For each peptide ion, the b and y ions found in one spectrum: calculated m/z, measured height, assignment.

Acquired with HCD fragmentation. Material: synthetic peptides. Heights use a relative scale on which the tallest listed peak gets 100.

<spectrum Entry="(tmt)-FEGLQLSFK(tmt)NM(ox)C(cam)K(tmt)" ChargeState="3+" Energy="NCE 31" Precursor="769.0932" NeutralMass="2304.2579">
<masses>377.239 506.281 754.948 804.445 811.969</masses>
<heights>50 100 50 50 50</heights>
<assignment>"b1+" "b2+" "b9++" "b5+" "b10++"</assignment>
</spectrum>

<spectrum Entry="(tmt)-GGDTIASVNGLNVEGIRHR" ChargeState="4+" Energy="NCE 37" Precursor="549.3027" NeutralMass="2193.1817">
<masses>175.119 312.178 319.696 344.213 384.217 433.751 459.240 490.773 547.315 560.288 575.826 632.847 673.372 682.381 725.897 744.409 761.416 767.427 831.441 980.538</masses>
<heights>27 8 7 2 2 3 35 10 7 100 31 77 32 17 36 14 32 1 7 1</heights>
<assignment>"y1+" "y2+" "y5++" "b2+" "y6++" "y7++" "b3+" "y8++" "y9++" "b4+" "y10++" "y11++" "b5+" "y12++" "y13++" "b6+" "y14++" "y6+" "b7+" "y8+"</assignment>
</spectrum>

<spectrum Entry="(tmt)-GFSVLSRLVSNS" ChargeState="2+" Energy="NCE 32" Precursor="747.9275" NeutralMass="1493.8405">
<masses>220.093 287.192 307.125 434.260 488.793 521.292 545.335 594.869 620.361 638.385 675.378 695.406 733.445 762.410 820.477 875.495 974.563 1061.595 1208.663</masses>
<heights>10 29 9 31 46 21 18 41 38 24 5 100 57 15 10 22 7 23 10</heights>
<assignment>"y2+" "b1+" "y3+" "b2+" "b7++" "b3+" "b8++" "b9++" "b4+" "b10++" "y6+" "b11++" "b5+" "y7+" "b6+" "y8+" "y9+" "y10+" "y11+"</assignment>
</spectrum>

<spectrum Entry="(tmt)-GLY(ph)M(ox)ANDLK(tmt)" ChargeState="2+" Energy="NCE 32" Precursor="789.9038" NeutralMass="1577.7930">
<masses>287.192 376.276 400.276 489.360 604.387 643.305 718.430 861.378 936.502 975.421 1090.448 1179.532 1203.532</masses>
<heights>17 37 17 100 10 12 84 3 4 3 22 2 6</heights>
<assignment>"b1+" "y1+" "b2+" "y2+" "y3+" "b3+" "y4+" "b5+" "y6+" "b6+" "b7+" "y7+" "b8+"</assignment>
</spectrum>

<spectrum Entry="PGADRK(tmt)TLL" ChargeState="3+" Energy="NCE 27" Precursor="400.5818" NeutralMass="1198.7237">
<masses>132.102 155.081 430.300 478.280 487.813 523.332 534.822 551.843</masses>
<heights>2 1 3 2 2 11 4 100</heights>
<assignment>"y1+" "b2+" "y5++" "b7++" "y6++" "y7++" "b8++" "y8++"</assignment>
</spectrum>

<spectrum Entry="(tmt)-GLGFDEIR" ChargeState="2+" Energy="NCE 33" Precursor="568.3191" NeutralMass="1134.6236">
<masses>175.119 287.192 288.203 400.276 417.246 457.297 532.273 604.366 679.341 719.393 736.362 848.435 849.446 961.519</masses>
<heights>41 9 100 10 47 9 2 12 1 82 10 90 13 14</heights>
<assignment>"y1+" "b1+" "y2+" "b2+" "y3+" "b3+" "y4+" "b4+" "y5+" "b5+" "y6+" "b6+" "y7+" "b7+"</assignment>
</spectrum>

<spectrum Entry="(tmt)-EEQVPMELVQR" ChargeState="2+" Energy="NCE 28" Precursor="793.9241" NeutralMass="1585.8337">
<masses>175.119 359.213 488.255 515.330 616.314 715.382 872.466 1072.518 1099.593</masses>
<heights>25 25 25 25 25 100 75 25 25</heights>
<assignment>"y1+" "b1+" "b2+" "y4+" "b3+" "b4+" "y7+" "b7+" "y9+"</assignment>
</spectrum>